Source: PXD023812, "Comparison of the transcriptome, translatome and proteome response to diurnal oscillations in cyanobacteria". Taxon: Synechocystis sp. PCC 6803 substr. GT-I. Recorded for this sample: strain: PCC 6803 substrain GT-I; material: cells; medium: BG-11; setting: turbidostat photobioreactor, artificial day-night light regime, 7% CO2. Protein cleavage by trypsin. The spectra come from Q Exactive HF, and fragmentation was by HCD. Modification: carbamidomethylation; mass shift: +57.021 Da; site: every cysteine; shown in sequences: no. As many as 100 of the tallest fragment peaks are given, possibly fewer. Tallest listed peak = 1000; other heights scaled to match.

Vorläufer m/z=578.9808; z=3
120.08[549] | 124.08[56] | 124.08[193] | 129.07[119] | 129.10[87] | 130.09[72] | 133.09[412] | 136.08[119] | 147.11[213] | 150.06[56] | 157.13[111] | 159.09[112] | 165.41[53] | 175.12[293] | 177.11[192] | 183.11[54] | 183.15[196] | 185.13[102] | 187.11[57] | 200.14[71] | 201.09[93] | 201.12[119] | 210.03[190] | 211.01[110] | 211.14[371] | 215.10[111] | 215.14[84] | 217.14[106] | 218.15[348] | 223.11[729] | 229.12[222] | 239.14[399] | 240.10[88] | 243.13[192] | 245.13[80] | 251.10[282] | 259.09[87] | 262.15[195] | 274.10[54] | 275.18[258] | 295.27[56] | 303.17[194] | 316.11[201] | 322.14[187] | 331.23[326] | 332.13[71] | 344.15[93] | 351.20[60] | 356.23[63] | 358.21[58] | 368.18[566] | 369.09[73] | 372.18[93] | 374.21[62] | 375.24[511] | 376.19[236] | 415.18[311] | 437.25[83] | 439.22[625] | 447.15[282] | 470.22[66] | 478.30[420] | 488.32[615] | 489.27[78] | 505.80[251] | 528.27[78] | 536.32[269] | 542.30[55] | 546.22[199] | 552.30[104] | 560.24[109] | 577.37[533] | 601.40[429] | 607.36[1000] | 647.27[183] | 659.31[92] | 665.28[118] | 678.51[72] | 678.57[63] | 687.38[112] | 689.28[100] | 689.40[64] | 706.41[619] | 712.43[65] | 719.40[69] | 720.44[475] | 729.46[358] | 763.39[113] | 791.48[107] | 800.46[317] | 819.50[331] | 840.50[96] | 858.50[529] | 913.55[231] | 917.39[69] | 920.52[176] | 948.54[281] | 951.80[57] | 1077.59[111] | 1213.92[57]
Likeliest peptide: SYALDDLVEQLILSR (99%)
Monoisotopic mass: 1733.9200 Da | Bond coverage: 10 of 14 | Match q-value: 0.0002 | Measured neutral mass: 1733.921 Da
Assigned peaks:
y1 175.12
y2 262.15
y3 375.24
y4 488.32
y5 601.40
y6 729.46
y7 858.50
b2 251.10
b3 322.14
b6 665.28
y2-NH3 245.13
y3-NH3 358.21
y6-NH3 712.43
y6-H2O++ 356.23
y7-H2O 840.50
b6-H2O 647.27
a2 223.11
internal LDD 344.15
Imm-Y 136.08
Another precursor seems to contribute: VDAEMLEELEVFLAK, 3+, precursor 579.30. Ions: y1 147.11, b2 215.10, y2 218.15, y3 331.23, b4 415.18, y4 478.30, b5 546.22, y5 577.37, b6 659.31, y6 706.41, y7 819.50, b8 917.39, y8 948.54, y9 1077.59